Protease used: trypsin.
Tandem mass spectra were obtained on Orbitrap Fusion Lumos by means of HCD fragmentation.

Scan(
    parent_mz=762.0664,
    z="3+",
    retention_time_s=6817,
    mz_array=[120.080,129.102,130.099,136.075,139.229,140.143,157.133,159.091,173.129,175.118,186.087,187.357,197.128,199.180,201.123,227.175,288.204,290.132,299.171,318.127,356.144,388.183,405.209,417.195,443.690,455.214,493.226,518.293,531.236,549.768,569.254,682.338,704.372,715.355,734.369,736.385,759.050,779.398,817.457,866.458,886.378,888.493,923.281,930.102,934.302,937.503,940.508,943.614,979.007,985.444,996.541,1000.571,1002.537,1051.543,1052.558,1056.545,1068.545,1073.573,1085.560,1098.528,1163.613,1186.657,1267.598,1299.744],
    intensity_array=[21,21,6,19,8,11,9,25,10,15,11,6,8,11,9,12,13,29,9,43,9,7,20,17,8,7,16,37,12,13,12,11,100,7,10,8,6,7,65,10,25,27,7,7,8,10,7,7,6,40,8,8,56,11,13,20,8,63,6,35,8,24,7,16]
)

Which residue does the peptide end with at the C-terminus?
Arginine, written R.

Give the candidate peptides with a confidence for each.
MWVNPEEVLLANALWITER
Conf.: very strong

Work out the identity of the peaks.
704.37	y5+
817.46	y6+
1073.57	y9+
1002.54	y8+
318.13	b2+
985.44	b8+
518.29	y4+
1098.53	b9+
290.13	a2+
888.49	y7+
886.38	b7+
159.09	Imm-W
1186.66	y10+
405.21	y3+
1056.55	y9-NH3+
417.20	b3+
1299.74	y11+
175.12	y1+
531.24	b4+
227.18	int LL
199.18	int LL-CO
186.09	int AN
356.14	int PEE
299.17	int LAN
455.21	int PEEV
388.18	y3-NH3+

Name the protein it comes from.
TBC1 domain family member 9 (TBC1D9, Q6ZT07), residues 1 to 19.

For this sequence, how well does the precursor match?
With a calculated m/z of 762.0647, the error comes to +2.3 ppm.